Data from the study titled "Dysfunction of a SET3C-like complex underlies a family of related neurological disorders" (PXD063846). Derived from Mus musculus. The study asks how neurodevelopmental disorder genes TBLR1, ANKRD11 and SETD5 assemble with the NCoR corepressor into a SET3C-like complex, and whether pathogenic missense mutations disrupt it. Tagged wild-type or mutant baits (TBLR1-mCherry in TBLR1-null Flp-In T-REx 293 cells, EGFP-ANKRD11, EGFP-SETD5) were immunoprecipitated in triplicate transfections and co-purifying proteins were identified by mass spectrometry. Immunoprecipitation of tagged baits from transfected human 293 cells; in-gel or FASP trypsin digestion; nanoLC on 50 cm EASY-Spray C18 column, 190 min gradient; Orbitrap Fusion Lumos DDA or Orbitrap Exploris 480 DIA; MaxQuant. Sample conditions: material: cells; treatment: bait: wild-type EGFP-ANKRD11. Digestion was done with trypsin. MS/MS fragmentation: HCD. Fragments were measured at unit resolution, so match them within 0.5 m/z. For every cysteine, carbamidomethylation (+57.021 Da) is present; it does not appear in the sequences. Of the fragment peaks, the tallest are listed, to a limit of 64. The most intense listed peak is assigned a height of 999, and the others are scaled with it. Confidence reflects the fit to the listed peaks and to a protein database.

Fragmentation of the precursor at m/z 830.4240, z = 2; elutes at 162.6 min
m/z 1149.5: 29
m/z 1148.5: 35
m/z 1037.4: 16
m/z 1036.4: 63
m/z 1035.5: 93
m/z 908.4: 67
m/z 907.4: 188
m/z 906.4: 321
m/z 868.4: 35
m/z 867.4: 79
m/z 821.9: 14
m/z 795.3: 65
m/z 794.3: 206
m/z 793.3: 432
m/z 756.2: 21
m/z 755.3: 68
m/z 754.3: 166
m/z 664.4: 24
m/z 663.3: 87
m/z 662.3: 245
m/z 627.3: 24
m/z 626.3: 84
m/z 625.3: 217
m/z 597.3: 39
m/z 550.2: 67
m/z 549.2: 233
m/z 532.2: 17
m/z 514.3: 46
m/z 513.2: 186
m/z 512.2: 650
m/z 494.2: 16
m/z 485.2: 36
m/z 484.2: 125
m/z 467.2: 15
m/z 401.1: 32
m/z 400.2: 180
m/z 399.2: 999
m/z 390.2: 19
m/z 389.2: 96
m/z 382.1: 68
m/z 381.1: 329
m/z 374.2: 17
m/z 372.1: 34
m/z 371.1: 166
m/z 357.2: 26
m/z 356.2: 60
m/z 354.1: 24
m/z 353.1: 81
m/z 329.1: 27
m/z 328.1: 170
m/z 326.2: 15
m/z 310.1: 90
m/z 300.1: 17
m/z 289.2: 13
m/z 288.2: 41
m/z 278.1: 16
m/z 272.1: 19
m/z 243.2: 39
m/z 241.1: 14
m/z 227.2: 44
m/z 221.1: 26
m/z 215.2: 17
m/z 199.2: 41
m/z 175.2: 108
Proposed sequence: [Gln->pyro-Glu]-QESALIEIMLCTIR (confidence 0.99)
Calculated monoisotopic mass: 1658.8372 Da
Precursor error: -2.2 ppm
Protein: Cohesin subunit SA-2 (Stag2, O35638)
Protein's organism: Mus musculus
Peak assignments: 175.2 [y1], 288.2 [y2], 300.1 [a3], 310.1 [b3-H2O], 328.1 [b3], 371.1 [a4], 381.1 [b4-H2O], 389.2 [y3], 390.2 [y3 iso1], 399.2 [b4], 400.2 [b4 iso1], 484.2 [a5], 512.2 [b5], 513.2 [b5 iso1], 549.2 [y4], 550.2 [y4 iso1], 597.3 [a6], 625.3 [b6], 626.3 [b6 iso1], 662.3 [y5], 663.3 [y5 iso1], 754.3 [b7], 755.3 [b7 iso1], 793.3 [y6], 794.3 [y6 iso1], 867.4 [b8], 868.4 [b8 iso1], 906.4 [y7], 907.4 [y7 iso1], 1035.5 [y8], 1036.4 [y8 iso1], 1148.5 [y9], 1149.5 [y9 iso1]